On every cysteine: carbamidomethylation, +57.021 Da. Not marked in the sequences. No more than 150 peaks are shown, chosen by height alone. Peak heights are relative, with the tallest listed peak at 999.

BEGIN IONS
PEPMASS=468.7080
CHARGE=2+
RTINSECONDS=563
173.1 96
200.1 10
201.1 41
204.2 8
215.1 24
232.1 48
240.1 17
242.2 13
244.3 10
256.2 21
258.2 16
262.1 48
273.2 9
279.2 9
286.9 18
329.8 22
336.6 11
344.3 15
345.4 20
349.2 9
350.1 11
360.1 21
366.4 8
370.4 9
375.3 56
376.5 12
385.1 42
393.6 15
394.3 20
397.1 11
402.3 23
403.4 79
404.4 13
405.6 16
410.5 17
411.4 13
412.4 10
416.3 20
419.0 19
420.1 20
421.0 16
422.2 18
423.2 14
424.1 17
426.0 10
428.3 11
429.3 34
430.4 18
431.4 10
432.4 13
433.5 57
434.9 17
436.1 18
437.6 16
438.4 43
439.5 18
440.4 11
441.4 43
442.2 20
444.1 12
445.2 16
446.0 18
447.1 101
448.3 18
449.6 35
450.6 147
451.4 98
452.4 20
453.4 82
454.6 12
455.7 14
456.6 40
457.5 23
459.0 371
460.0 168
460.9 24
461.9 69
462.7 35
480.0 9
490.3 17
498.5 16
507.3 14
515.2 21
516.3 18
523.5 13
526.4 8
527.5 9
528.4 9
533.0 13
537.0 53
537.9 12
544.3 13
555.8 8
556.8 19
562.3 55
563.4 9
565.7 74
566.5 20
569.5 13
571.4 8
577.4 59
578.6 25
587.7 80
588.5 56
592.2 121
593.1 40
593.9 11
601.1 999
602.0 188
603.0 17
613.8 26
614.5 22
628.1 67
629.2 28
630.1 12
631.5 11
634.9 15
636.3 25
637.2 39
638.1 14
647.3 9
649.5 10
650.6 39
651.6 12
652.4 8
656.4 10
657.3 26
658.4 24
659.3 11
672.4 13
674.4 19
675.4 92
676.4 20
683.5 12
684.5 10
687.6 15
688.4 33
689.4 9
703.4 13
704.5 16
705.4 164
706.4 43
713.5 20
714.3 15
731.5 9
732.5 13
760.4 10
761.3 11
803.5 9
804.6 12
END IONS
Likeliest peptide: ACQSDIKD (0.99)
Error: -0.4 ppm; Protein's organism: Bacillus subtilis; Termini: one end was not made by the enzyme; Order taken from the database: A1-C2, K7-D8
Fragment annotation:
ion	m/z
y2	262.1
y3	375.3
y5	577.4
y6	705.4
b2	232.1
b3	360.1
b4	447.1
b5	562.3
b6	675.4
b6-H2O	657.3
b5 13C	563.4
b6 13C	676.4
y6 13C	706.4

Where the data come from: organism=Bacillus subtilis subsp. subtilis str. 168. Sample details: strain: 168 trp+; material: cells (intracellular proteins); extract: Lys-C digest; method: LTQ Orbitrap Elite, CID. Fragmentation was done with CID. Fragments were measured at unit resolution, so match them within 0.5 m/z.